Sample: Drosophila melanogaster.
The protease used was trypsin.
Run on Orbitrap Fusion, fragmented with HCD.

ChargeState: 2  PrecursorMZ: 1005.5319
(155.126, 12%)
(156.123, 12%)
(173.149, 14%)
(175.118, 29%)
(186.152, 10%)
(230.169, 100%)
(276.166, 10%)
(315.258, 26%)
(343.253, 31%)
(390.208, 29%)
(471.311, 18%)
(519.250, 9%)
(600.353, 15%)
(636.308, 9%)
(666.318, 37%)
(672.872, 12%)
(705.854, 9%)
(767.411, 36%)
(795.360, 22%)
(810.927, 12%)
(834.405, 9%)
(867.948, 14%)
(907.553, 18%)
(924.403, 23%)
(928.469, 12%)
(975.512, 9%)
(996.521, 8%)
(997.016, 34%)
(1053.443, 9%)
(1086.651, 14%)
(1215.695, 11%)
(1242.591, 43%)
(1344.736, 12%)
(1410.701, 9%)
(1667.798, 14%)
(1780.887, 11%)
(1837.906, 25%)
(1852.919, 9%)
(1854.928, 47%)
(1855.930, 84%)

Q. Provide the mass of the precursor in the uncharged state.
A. By the relation M = (m/z − 1.00728) × 2, M is 2009.049 Da.

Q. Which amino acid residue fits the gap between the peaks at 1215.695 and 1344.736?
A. It works out to 129.041, which fits glutamate (E) (residue mass 129.043).

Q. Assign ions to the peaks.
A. 175.12: y1; 276.17: y2; 390.21: y3; 519.25: y4; 666.32: y5; 795.36: y6; 924.40: y7; 1053.44: y8; 1410.70: y9; 705.85: y9 2+; 1667.80: y11; 834.41: y11 2+; 343.25: b1; 471.31: b2; 600.35: b3; 1086.65: b5; 1215.70: b6; 1344.74: b7; 672.87: b7 2+; 810.93: b9 2+; 867.95: b10 2+; 315.26: a1; 996.52: prec-H2O 2+; 997.02: prec-NH3 2+; 230.17: tag ion

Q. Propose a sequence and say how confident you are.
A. [TMT6plex]-IQEK[TMT6plex]EEEFENTR - 99%

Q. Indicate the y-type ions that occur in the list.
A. y1, y2, y3, y4, y5, y6, y7, y8, y9 and y11.